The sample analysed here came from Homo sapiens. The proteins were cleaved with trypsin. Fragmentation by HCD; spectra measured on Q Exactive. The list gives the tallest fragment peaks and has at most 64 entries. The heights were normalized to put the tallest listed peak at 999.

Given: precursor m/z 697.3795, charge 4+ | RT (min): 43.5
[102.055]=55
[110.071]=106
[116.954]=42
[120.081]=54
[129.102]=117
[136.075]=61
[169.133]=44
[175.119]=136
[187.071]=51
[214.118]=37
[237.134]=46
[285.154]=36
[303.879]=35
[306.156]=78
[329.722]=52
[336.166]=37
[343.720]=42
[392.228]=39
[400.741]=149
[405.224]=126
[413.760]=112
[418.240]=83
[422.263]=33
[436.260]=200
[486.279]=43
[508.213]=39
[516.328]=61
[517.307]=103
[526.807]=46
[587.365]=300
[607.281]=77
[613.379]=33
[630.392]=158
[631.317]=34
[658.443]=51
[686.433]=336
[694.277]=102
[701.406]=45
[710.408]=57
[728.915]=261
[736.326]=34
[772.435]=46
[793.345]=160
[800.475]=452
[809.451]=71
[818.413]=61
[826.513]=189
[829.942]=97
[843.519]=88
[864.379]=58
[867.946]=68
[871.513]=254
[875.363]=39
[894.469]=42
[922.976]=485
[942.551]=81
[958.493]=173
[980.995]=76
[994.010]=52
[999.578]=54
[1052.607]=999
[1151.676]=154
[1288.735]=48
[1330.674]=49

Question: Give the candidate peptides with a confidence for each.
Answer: FRVLAVNAAGESDPAHVPEPVLVKDR
Confidence in the match: confident

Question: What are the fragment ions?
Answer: imm(E) at 102.06, imm(H) at 110.07, imm(F) at 120.08, y1 at 175.12, int(GE) at 187.07, int(VN) at 214.12, int(HV) at 237.13, int(AVN) at 285.15, int(PAH) at 306.16, b6++ at 343.72, b7-NH3++ at 392.23, b7++ at 400.74, int(PAHV) at 405.22, y7++ at 413.76, y3 at 418.24, b8++ at 436.26, y13+++ at 486.28, b4 at 516.33, y4 at 517.31, y9++ at 526.81, b5 at 587.37, y5 at 630.39, int(PAHVPE) at 631.32, a6 at 658.44, b6 at 686.43, y13++ at 728.92, b7 at 800.48, b16++ at 818.41, y7 at 826.51, y15++ at 829.94, a8 at 843.52, b17++ at 867.95, b8 at 871.51, y16++ at 894.47, y17++ at 922.98, b9 at 942.55, y18++ at 958.49, b19++ at 981.00, y19++ at 994.01, b10 at 999.58, y9 at 1052.61, y10 at 1151.68, y11 at 1288.74, b13 at 1330.67

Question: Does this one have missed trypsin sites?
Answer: Number missed: 2, directly after R2 and K24.